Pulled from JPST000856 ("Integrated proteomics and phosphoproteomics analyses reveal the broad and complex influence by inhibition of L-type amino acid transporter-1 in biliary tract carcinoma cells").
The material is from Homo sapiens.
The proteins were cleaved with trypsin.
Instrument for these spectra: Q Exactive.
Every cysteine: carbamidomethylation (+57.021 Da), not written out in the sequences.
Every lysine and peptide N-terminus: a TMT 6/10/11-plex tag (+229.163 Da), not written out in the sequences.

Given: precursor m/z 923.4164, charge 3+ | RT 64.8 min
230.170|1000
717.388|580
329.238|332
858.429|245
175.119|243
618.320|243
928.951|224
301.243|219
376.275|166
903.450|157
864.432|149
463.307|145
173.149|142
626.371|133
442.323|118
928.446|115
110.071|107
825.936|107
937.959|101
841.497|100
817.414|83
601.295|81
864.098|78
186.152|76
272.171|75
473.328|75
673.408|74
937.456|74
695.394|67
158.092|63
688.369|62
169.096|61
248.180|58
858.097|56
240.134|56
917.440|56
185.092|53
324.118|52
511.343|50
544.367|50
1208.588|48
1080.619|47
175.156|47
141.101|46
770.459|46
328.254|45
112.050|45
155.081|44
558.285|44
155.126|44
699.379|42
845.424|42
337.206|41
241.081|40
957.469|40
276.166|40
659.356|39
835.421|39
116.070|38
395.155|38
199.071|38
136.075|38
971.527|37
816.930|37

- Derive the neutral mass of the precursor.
  The m/z less the proton mass (1.00728), all multiplied by 3, is 2767.227 Da.

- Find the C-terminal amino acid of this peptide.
  R, arginine.

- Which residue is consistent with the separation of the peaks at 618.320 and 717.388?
  Measured gap 99.068 versus residue mass 99.068: a match to valine (V).

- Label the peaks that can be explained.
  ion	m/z
intact tag	230.17
y7	717.39
b1	329.24
y1	175.12
y6	618.32
a1	301.24
y9	903.45
b4-H3PO4	626.37
b2	442.32
y13^2	817.41
y6-NH3	601.30
y1-NH3	158.09
y11^2	688.37
b3-H3PO4	511.34
y7-H2O	699.38
y2	276.17
int. KDAD	659.36

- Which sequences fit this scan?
  VLS[Phospho]DS[Phospho]EDEEKDADVPGTSTR
Conf.: confident
Close rivals: none